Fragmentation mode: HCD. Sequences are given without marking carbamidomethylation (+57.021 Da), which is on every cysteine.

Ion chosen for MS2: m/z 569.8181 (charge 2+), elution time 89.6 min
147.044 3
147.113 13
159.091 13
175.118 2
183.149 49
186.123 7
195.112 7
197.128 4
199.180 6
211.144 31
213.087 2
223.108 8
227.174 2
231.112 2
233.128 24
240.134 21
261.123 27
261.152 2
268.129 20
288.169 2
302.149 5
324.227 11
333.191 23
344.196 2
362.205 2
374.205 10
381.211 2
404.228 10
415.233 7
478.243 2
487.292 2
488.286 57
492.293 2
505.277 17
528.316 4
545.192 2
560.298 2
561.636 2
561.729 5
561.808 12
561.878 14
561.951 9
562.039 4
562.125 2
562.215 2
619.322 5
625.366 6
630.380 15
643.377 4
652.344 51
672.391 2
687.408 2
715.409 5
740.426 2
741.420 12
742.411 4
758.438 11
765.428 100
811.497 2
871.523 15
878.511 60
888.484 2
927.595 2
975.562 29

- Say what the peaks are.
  {"147.113": "y1 +K", "333.191": "y2 +W", "404.228": "y3 +A", "505.277": "y4 +T", "652.344": "y5 +F", "765.428": "y6 +I", "878.511": "y7 +I", "975.562": "y8 +P", "488.286": "y8^2+", "261.123": "b2 +YP", "374.205": "b3 +I", "487.292": "b4 +I", "233.128": "a2", "183.149": "internal PI-28", "199.180": "internal II-28", "211.144": "internal PI", "227.174": "internal II", "324.227": "internal PII", "344.196": "internal IFT-18", "362.205": "internal IFT", "643.377": "internal PIIFTA", "159.091": "W immonium"}

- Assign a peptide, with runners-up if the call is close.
  YPIIFTAWK
Estimated probability: 99%
Other possibilities: none

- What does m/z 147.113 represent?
  The peak at m/z 147.113 comes from y1, that is, the last residue (K), charge 1+.

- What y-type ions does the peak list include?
  y1, y2, y3, y4, y5, y6, y7 and y8.

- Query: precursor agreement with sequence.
  From the calculated m/z, 569.8184, an error of -0.5 ppm follows.